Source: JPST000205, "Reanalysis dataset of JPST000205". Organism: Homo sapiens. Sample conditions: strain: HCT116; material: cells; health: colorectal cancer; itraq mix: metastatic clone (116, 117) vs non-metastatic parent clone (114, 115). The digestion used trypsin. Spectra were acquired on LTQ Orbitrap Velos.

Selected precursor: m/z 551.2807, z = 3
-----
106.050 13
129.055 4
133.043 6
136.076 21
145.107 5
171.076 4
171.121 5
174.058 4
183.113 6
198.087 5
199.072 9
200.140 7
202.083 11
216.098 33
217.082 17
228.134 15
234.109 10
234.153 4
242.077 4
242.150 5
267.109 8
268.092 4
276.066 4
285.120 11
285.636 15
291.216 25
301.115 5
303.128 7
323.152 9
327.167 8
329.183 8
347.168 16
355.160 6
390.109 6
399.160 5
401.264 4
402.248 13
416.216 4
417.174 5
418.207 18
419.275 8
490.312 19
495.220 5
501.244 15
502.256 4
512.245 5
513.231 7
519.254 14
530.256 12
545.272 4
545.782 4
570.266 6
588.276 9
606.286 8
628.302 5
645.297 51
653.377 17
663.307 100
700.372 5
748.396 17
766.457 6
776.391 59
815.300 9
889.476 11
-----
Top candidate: [iTRAQ4plex]-SDATSGILNSTNIQS (prob. 99%)
Mass error: +1.2 ppm | Bonds covered: 9 of 14 | Protein: Protein regulator of cytokinesis 1 (PRC1, O43663) | Position in protein: 606-620 | Species: Homo sapiens | Stretches of unproven order: S1-D2, N9-I13
Fragment assignments: y1 at 106.050 | y2 at 234.109 | b2 at 347.168 | b3 at 418.207 | b4 at 519.254 | b5 at 606.286 | b6 at 663.307 | b7 at 776.391 | b8 at 889.476 | y2-H2O at 216.098 | y2-NH3 at 217.082 | y3-H2O at 329.183 | b4-H2O at 501.244 | b5-H2O at 588.276 | b6-H2O at 645.297 | a7 at 748.396 | prec-H2O^3 at 545.272 | int. LN-CO at 200.140 | int. NS at 202.083 | int. LN at 228.134 | int. IQ at 242.150 | int. NST-H2O at 285.120 | int. NST at 303.128 | int. LNST at 416.216 | int. NSTN at 417.174